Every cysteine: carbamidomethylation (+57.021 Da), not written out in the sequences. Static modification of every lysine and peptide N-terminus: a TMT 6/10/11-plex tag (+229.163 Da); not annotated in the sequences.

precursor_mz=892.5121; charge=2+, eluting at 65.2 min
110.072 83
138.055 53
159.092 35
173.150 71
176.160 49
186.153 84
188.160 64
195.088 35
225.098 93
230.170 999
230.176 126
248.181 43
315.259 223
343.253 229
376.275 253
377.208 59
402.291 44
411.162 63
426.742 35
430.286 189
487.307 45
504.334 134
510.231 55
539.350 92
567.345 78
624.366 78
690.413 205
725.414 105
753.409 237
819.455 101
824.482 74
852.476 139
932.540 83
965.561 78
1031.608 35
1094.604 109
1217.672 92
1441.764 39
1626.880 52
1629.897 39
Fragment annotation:
* 110.072 = imm H
* 159.092 = imm W
* 195.088 = int(HG)
* 225.098 = int(SH)
* 230.170 = cleaved tag
* 315.259 = a1
* 343.253 = b1
* 376.275 = y1
* 377.208 = b5^2+
* 402.291 = a2
* 411.162 = int(SHGE)
* 426.742 = b6^2+
* 430.286 = b2
* 487.307 = y2-17
* 504.334 = y2
* 539.350 = a3
* 567.345 = b3
* 624.366 = b4
* 690.413 = y3
* 725.414 = a5
* 753.409 = b5
* 819.455 = y4
* 824.482 = a6
* 852.476 = b6
* 932.540 = y5
* 965.561 = b7
* 1031.608 = y6
* 1094.604 = b8
* 1217.672 = y8
* 1441.764 = y10
Proposed peptide: ISHGEVLEWQK
Reliability: firm, 99%
Formula: C76[13C]8H132N18[15N]2O22
Calculated mass: 1783.0034 Da
Precursor mass error: +3.5 ppm
Explained intensity: 86%
Bonds covered: 10 of 10
Protein match: Serrate RNA effector molecule homolog (SRRT, Q9BXP5)
Protein positions: 654-664
Observed mass: 1783.010 Da
Order not shown by the fragments: none

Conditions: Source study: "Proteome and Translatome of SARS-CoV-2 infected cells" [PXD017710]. The sample derives from Homo sapiens. Conditions of this sample: run type: fraction series; material: cells; fraction: 5. Digestion protease: trypsin. Fragmentation was carried out by HCD, with Q Exactive HF as the instrument.